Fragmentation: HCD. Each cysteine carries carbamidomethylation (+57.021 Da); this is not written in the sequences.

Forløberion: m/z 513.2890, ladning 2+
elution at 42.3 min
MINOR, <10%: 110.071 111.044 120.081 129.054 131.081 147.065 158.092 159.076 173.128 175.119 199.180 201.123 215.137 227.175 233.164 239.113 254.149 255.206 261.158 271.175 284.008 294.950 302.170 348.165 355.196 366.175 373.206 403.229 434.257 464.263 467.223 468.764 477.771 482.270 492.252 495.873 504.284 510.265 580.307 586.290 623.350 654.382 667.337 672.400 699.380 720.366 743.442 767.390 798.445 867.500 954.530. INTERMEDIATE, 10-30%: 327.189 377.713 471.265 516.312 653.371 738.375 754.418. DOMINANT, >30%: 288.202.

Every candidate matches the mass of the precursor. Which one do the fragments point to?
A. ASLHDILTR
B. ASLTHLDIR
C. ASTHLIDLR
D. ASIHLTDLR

ASLTHLDIR (B). A count of matched b and y ions gives 8 for A, 17 for B, 12 for C and 13 for D.

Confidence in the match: 0.99
Assignments: y2 288.202; b7 738.375; y5 653.371; y6 754.418; y5++ 327.189; y6++ 377.713; y4 516.312; b3-H2O 254.149; y1 175.119; THLD internal 467.223; prec-H2O++ 504.284; y3 403.229; HLD internal 366.175; y8++ 477.771; b7-H2O 720.366; y7 867.500; y7++ 434.257; b6 623.350; b5 510.265; b2 159.076; a5 482.270; TH internal 239.113; imm. H 110.071; b5-H2O 492.252; y8-H2O++ 468.764; b4 373.206; a2 131.081; SL internal 201.123; b4-H2O 355.196; LT internal 215.137; y2-NH3 271.175; SLT internal 302.170; y8 954.530; SL-CO internal 173.128; y1-NH3 158.092